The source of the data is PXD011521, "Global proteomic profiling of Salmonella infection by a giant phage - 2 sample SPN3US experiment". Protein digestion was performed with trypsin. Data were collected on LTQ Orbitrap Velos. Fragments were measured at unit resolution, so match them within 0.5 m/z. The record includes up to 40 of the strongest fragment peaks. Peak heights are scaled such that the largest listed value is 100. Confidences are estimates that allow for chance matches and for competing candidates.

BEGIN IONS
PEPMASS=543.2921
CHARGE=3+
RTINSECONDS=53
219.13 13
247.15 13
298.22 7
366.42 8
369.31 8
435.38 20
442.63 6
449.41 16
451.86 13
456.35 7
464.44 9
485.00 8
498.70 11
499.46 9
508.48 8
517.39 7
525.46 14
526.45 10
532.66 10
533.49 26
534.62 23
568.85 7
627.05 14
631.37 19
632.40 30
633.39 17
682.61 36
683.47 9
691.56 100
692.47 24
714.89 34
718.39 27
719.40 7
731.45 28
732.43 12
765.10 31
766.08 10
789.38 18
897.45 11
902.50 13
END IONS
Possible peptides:
1. VFQ[+0.9840]THSPVVDSIAVK (0.90)
Formula: C74H118N18O23 | Monoisotopic mass: 1626.8617 Da | Precursor error: -4.4 ppm | Matched intensity: 48% | Backbone bonds with an ion: 7 of 14 | Order not fixed by the main ion series: T4-S6, P7-V8, S11-K15
What each peak is: a2 at 219.13; b2 at 247.15; y7++ at 366.42; b8++ at 449.41; y9++ at 464.44; y5 at 517.39; y12++ at 627.05; y6 at 632.40; y13-H2O++ or b13-H2O++ at 682.61; y13++ at 691.56; y7 at 731.45; y7 13C at 732.43; y14++ at 765.10; b8 at 897.45